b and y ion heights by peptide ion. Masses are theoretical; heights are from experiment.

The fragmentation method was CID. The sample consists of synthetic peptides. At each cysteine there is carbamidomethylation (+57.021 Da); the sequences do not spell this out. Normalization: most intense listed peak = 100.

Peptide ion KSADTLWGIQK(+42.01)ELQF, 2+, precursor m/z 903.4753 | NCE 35
```text
294.145(8) y2
401.708(1) b7++
402.198(5) b4
407.229(5) y3
503.246(4) b5
536.271(4) y4
616.330(37) b6
635.843(2) b11++
652.356(5) y10++
700.364(11) b12++
706.377(18) y5
756.906(19) b13++
802.409(98) b7
820.936(87) b14++
834.436(56) y6
839.428(27) y14++
859.431(10) b8
947.520(5) y7
972.515(100) b9
1004.541(45) y8
1100.573(32) b10
1190.620(48) y9
1270.679(30) b11
1303.704(8) y10
1399.722(31) b12
1404.752(4) y11
1512.806(60) b13
1519.779(2) y12
1590.816(1) y13
```

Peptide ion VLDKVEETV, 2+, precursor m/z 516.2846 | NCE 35
```text
213.160(26) b2
219.134(18) y2
328.187(4) b3
348.177(9) y3
407.221(2) b7++
456.282(7) b4
457.745(40) b8++
466.750(5) y8++
477.219(8) y4
555.350(11) b5
576.288(4) y5
684.393(26) b6
704.383(5) y6
813.435(41) b7
819.409(100) y7
914.483(36) b8
932.494(9) y8
```

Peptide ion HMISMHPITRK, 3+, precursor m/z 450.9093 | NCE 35
```text
147.113(5) y1
202.634(1) y3++
269.107(23) b2
303.214(3) y2
307.703(99) y5++
369.165(78) b6++
376.232(7) y6++
382.191(8) b3
404.262(19) y3
417.691(8) b7++
441.753(37) y7++
469.223(7) b4
474.233(4) b8++
485.269(11) y8++
517.346(14) y4
524.757(4) b9++
541.811(77) y9++
600.263(38) b5
602.808(7) b10++
607.331(64) y10++
614.398(100) y5
737.322(36) b6
751.457(1) y6
```

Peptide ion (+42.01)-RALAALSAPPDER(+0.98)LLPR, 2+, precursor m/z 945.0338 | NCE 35
```text
272.172(1) y2
383.240(1) b3
385.256(6) y3
498.340(20) y4
525.314(2) b5
553.304(2) b11++
638.398(8) b6
655.425(13) y5
725.430(4) b7
784.468(53) y6
796.468(21) b8
810.459(3) y15++
845.978(2) y16++
893.520(2) b9
1093.600(11) y9
1105.600(100) b11
1164.637(2) y10
1234.643(19) b12
1251.669(3) y11
1364.753(2) y12
1617.896(4) b15
1690.949(2) y16
```

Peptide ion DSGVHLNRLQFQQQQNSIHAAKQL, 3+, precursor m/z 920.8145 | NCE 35
```text
334.198(3) y6++
359.156(5) b4
388.255(10) y3
440.225(5) b8++
459.293(18) y4
496.215(15) b5
496.767(5) b9++
530.330(21) y5
555.307(3) y10++
560.797(15) b10++
609.299(13) b6
619.336(5) y11++
634.331(10) b11++
667.389(49) y6
683.365(13) y12++
698.360(23) b12++
723.342(13) b7
747.395(13) y13++
762.389(41) b13++
780.473(13) y7
820.929(21) y14++
826.419(54) b14++
867.505(26) y8
879.443(18) b8
884.958(18) y15++
890.448(54) b15++
941.500(8) y16++
947.469(21) b16++
981.548(28) y9
990.985(18) b17++
992.527(21) b9
1019.551(5) y17++
1047.527(31) b18++
1076.572(38) y18++
1109.606(8) y10
1116.057(62) b19++
1120.586(23) b10
1133.114(51) y19++
1151.575(33) b20++
1187.094(56) b21++
1201.644(54) y20++
1237.665(10) y11
1251.141(100) b22++
1267.654(15) b11
1279.689(8) y22++
1315.171(5) b23++
1323.205(8) y23++
1365.723(10) y12
1395.713(8) b12
1640.850(5) y14
1651.830(3) b14
```

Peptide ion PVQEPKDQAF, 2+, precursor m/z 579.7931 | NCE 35
```text
166.086(6) y1
197.128(19) b2
237.123(8) y2
325.187(37) b3
340.192(2) b6++
353.182(4) y6++
365.182(3) y3
397.706(7) b7++
454.230(100) b4
461.735(9) b8++
480.209(9) y4
481.733(20) y8++
497.254(48) b9++
531.267(5) y9++
551.282(22) b5
608.304(3) y5
679.377(8) b6
705.357(97) y6
794.404(10) b7
834.399(35) y7
922.463(19) b8
962.458(44) y8
993.500(31) b9
1061.526(3) y9
```